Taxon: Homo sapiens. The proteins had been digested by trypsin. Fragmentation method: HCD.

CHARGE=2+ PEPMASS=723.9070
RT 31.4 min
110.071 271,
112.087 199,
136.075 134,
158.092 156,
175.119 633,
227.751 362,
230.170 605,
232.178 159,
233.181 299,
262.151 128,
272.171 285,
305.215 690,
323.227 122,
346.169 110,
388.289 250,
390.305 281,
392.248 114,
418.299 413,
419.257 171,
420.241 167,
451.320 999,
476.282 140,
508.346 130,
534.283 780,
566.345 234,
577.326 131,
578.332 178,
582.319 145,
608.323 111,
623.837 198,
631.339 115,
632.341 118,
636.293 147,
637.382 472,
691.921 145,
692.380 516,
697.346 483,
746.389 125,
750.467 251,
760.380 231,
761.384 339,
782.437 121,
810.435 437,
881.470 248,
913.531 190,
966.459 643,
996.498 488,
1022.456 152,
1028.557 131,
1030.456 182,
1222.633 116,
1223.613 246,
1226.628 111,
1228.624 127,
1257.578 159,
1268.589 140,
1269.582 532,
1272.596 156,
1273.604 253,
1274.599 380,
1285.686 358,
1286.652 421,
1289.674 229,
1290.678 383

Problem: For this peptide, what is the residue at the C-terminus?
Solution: It is lysine (K).

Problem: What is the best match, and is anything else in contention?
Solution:
  (+304.21)-NDYLADK(+304.21) | 99%

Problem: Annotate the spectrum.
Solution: imm(Y) 136.075, whole tag 305.215, b1 419.257, y1 451.320, b2 534.283, y2 566.345, y3 637.382, b3 697.346, y4 750.467, a4 782.437, b4 810.435, b5 881.470, y5 913.531, b6 996.498, y6 1028.557

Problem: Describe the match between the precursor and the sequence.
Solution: The error is -1.2 ppm relative to the theoretical m/z of 723.9078.

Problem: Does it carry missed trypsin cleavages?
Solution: Zero missed sites.

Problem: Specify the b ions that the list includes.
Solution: b1, b2, b3, b4, b5 and b6.

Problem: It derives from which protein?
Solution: Elongation factor 1-beta (EEF1B2, P24534), residues 16 to 22.